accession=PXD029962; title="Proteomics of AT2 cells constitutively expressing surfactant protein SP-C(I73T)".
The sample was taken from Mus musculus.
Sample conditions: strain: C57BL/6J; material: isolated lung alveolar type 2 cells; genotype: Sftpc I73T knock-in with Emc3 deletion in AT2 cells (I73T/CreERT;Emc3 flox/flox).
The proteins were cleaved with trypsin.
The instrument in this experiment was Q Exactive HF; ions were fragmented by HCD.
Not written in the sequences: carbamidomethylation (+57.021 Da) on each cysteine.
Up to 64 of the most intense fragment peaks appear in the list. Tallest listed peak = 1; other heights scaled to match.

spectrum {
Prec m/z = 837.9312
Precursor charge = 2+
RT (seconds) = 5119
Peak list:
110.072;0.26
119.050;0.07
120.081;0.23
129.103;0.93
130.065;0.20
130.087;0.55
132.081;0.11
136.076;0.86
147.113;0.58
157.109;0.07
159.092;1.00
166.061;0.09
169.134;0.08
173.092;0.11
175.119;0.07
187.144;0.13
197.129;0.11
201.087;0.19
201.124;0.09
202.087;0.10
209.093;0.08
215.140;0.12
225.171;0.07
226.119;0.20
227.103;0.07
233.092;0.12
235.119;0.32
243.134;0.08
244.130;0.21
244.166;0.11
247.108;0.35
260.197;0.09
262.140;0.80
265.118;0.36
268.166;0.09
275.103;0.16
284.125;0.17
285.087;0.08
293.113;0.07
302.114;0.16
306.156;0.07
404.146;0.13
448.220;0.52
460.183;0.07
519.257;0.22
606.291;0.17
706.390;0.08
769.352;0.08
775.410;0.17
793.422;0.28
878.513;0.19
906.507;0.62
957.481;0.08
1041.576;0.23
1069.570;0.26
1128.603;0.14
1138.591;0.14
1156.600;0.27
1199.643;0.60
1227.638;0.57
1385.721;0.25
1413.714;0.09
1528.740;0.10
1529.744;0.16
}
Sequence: RLYATTSLYSAWDK, secure, 99%
PTMs: none; Calculated monoisotopic mass: 1673.8413 Da; Precursor error: +3.9 ppm; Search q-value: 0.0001; Protein match: Methanethiol oxidase (Selenbp1, P17563); Protein positions: 398-411; Order not shown by the fragments: R1-T6
Fragment assignments:
y_1-H2O: 129.103
y_1-NH3: 130.087
imm. Y: 136.076
y_1: 147.113
imm. W: 159.092
int(AT): 173.092
int(SL): 201.124
y_2-H2O: 244.130
y_2: 262.140
int(WD): 302.114
y_3: 448.220
int(SAWD): 460.183
y_4: 519.257
y_5: 606.291
b_6: 706.390
y_6: 769.352
b_7-H2O: 775.410
b_7: 793.422
a_8: 878.513
b_8: 906.507
a_9: 1041.576
b_9: 1069.570
a_10: 1128.603
b_10-H2O: 1138.591
b_10: 1156.600
a_11: 1199.643
b_11: 1227.638
a_12: 1385.721
b_12: 1413.714
b_13: 1528.740
b_13+i: 1529.744